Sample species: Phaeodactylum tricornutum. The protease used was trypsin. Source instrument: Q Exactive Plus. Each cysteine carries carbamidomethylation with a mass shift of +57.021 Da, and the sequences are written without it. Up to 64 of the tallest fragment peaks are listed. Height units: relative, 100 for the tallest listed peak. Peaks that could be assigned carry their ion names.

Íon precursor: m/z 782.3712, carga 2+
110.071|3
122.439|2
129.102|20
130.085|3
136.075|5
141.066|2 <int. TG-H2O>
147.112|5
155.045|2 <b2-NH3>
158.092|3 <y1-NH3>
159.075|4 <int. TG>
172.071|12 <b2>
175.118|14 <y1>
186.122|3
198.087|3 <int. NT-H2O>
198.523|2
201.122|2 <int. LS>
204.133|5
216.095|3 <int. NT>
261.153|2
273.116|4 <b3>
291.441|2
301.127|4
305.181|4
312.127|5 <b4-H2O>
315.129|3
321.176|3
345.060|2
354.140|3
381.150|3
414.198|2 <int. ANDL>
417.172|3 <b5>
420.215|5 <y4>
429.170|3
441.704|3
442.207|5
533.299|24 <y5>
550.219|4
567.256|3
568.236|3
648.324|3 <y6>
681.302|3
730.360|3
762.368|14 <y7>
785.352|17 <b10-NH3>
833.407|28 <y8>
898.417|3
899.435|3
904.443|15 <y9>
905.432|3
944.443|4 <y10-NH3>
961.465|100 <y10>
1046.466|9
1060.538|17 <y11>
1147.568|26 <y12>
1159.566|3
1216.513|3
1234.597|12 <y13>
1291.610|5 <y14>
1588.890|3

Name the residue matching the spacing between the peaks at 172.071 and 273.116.
The gap amounts to 101.045; the matching residue is threonine (T) at residue mass 101.048.

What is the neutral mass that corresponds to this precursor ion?
A neutral mass of 1562.728 Da follows from (m/z − 1.00728) × 2.

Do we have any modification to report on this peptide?
None to report.

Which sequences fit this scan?
GNTGSSVGAANDLSSAR 99%

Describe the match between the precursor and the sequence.
The mass error is -0.4 ppm, as the calculated m/z is 782.3715.